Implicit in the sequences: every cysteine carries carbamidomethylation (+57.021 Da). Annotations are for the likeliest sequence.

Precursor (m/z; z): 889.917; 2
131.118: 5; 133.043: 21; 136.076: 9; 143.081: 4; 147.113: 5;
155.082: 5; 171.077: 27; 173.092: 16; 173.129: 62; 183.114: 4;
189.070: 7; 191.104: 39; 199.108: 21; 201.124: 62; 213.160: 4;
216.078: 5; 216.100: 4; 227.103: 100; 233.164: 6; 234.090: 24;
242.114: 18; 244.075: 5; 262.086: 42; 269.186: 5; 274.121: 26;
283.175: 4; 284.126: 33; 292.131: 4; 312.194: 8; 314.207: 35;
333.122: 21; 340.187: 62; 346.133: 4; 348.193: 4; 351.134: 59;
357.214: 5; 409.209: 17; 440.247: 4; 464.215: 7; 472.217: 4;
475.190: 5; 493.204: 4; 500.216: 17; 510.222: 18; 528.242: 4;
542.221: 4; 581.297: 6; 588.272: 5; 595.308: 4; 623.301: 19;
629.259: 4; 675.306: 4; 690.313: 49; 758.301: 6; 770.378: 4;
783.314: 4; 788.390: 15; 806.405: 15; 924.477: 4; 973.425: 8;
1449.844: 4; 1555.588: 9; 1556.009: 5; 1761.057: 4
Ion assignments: 191.10 = y2; 351.13 = y3; 464.22 = y4; 690.31 = y6; 973.43 = y9; 201.12 = b2; 314.21 = b3; 806.41 = b9; 173.09 = y2-H2O; 333.12 = y3-H2O; 183.11 = b2-H2O; 788.39 = b9-H2O; 173.13 = a2; 242.11 = int GSP; 274.12 = int FSG-H2O; 284.13 = int PGE; 292.13 = int FSG; 340.19 = int PEI; 348.19 = int IFS; 500.22 = int PEIC; 510.22 = int PGEPE; 623.30 = int PGEPEI; 133.04 = imm. C(cam)
Possible peptides:
- TVIFSGGGSPGEPEICTA | 90%
Elemental formula: C76H119N19O28S; Theoretical neutral mass: 1777.8193 Da; Bonds covered: 7 of 17; From protein: PRO11 (pro11, A0A8S8ZGG8); Taxon: Sordaria macrospora; Neutral mass: 1777.819 Da; Residues whose order the peaks leave open: T1-V2, F4-S9, P10-E12, P13-E14, T17-A18

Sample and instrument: Sample species: Sordaria macrospora. Recorded for this sample: material: mycelium, biotin affinity-enriched proteins; medium: Biomalt maize medium. Proteins were cut into peptides with trypsin. Acquisition was done on Q Exactive HF. Fragment m/z values are singly charged equivalents where a charge could be assigned, and as recorded otherwise.